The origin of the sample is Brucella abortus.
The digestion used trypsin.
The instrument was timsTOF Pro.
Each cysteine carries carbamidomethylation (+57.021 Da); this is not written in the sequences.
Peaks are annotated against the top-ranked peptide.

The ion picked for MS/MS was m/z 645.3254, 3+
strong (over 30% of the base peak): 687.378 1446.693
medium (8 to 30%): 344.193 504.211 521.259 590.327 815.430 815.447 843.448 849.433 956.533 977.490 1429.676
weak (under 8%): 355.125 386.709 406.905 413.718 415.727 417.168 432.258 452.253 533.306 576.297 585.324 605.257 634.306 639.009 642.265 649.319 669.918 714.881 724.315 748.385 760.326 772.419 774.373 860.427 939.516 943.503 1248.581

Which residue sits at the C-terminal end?
Arginine (R).

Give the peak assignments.
y4 432.258
y5 533.306
y6 590.327
y7 687.378
y7++ 344.193
y8 815.430
y9 943.503
y13 1446.693
y14++ 774.373
y16++ 860.427
b6 585.324
b7 748.385
y10-NH3++ 521.259
y13-NH3 1429.676
internal PYQD 504.211
internal PYQDQQ 760.326

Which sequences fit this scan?
TIATTPYQDQQPGTSGLR (firm, 99%)
Probably mixed in: RPIYAGNAIQTVQSTDAK, 3+, precursor 645.01. Ions: y6 649.319, b8 843.448, y8 849.433, b9 956.533, y9 977.490